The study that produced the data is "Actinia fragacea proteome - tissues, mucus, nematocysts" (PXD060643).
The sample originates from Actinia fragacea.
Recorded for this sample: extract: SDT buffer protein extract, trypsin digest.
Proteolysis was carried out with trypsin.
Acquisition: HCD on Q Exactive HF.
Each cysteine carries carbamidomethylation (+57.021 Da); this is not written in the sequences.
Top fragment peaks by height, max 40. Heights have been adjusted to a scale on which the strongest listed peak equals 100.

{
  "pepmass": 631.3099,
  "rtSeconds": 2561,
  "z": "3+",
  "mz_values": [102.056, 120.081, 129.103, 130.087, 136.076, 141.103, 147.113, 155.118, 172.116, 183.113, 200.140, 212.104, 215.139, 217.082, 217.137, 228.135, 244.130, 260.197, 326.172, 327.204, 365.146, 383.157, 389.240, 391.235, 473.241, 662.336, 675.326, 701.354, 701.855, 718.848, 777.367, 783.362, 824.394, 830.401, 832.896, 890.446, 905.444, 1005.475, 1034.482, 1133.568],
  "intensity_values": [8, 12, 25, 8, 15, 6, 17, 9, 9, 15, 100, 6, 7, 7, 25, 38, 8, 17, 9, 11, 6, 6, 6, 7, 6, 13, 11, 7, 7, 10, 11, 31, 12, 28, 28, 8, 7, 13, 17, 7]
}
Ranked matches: {"NLVSESEKDLDGSEELK": "99%"}
Mods: none; Chemical formula: C78H130N20O34; Calculated mass: 1890.9058 Da; Bond coverage: 11 of 16; Neutral mass: 1890.908 Da; Order not shown by the fragments: N1-L2, S4-E5, S6-E7, G12-E14
Annotated peaks: imm. E (102.056), y1-18 (129.103), y1-17 (130.087), y1 (147.113), a2 (200.140), internal SE (217.082), b2 (228.135), internal KD (244.130), y2 (260.197), b3 (327.204), y3 (389.240), y6 (662.336), y12^2 (675.326), y7 (777.367), y14^2 (783.362), y15^2 (832.896), y8 (890.446), y9 (1005.475), y10 (1133.568)